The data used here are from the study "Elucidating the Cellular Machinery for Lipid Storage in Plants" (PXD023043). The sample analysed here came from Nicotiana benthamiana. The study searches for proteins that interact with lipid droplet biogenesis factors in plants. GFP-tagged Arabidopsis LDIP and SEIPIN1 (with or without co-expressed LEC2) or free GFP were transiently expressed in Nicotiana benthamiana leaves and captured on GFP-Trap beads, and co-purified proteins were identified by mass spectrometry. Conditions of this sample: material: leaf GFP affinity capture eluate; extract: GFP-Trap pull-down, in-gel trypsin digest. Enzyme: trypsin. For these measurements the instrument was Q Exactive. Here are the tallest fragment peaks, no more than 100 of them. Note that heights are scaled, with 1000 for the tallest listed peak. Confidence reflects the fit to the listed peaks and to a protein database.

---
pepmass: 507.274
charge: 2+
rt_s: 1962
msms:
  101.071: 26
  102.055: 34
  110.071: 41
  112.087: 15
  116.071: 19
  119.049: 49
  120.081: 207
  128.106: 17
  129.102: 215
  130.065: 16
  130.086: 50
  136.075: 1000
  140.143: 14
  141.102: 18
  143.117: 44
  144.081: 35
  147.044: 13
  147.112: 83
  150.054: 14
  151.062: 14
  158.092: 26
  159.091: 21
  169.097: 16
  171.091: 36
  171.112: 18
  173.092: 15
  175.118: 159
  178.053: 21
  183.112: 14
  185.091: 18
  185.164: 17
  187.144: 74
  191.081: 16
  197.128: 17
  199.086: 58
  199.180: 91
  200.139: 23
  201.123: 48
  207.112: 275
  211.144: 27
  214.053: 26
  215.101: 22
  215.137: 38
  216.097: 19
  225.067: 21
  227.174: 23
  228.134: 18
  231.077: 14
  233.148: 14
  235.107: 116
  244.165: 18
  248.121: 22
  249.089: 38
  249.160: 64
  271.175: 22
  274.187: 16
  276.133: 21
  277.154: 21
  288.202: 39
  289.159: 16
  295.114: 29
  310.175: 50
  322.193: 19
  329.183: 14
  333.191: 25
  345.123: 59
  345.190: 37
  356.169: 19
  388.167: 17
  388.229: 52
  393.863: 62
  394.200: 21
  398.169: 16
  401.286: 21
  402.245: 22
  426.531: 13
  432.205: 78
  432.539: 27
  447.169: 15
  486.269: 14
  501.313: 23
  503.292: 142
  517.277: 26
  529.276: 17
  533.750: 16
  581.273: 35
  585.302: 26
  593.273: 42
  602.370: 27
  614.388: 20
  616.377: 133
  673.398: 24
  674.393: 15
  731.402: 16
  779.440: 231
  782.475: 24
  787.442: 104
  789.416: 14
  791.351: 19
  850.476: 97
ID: YAYLTNIR
Match probability: 99%
Modifications: none | Calculated mass: 1012.5342 Da | Bonds covered: 7 of 7
Peak assignments: 136.075 -> Y immonium, 207.112 -> a2, 779.440 -> y6, 175.118 -> y1, 503.292 -> y4, 616.377 -> y5, 235.107 -> b2, 850.476 -> y7, 187.144 -> LT-CO internal, 249.160 -> YL-CO internal, 288.202 -> y2, 215.137 -> LT internal, 158.092 -> y1-NH3, 200.139 -> NI-CO internal, 402.245 -> y3, 271.175 -> y2-NH3, 277.154 -> YL internal, 216.097 -> TN internal, 228.134 -> NI internal, 197.128 -> LT-H2O internal, 398.169 -> b3, 112.087 -> R-NH3 immonium, 486.269 -> y4-NH3, 329.183 -> LTN internal